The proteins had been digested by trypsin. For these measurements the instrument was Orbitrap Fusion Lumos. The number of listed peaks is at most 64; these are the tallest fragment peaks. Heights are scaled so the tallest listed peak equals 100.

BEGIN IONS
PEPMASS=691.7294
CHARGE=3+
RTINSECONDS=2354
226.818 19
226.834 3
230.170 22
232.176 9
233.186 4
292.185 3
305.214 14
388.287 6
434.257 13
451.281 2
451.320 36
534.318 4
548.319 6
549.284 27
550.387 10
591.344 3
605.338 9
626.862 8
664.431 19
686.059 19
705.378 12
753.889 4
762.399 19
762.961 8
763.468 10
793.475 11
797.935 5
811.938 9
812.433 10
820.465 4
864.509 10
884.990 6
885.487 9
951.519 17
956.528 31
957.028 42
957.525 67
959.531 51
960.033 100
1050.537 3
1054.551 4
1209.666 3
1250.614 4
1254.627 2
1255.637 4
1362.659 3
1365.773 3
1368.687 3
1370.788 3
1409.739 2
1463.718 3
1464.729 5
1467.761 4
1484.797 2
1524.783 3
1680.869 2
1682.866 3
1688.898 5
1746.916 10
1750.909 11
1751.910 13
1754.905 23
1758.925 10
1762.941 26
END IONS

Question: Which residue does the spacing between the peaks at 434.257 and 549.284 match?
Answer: The spacing of 115.027 matches aspartate (D), whose residue mass is 115.027.

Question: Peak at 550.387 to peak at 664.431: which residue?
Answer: The gap is 114.044, which matches asparagine (N), residue mass 114.043.

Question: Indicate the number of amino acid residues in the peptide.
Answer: 10 amino acid residues.

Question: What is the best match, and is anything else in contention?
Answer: [TMTpro]-EDNK[TMTpro]NAENVK[TMTpro]
Confidence: 0.99
Competing matches: n/a

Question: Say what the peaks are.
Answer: {"cleaved tag": 305.214, "b1": 434.257, "y1": 451.320, "b4 2+": 548.319, "b2": 549.284, "y2": 550.387, "b5 2+": 605.338, "y3": 664.431, "prec-NH3 3+": 686.059, "b7 2+": 705.378, "b8-NH3 2+": 753.889, "b8 2+": 762.399, "y4": 793.475, "b9 2+": 811.938, "b9 2+ M+1": 812.433, "y9 2+": 820.465, "y5": 864.509, "b5": 1209.666, "b7": 1409.739}

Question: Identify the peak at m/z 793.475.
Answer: m/z 793.475 is y4: the last 4 residues (ENVK), charge 1+.

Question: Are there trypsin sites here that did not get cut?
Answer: Missed cleavage count: 1; located after K4.

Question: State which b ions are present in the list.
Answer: b1, b2, b4, b5, b7, b8 and b9.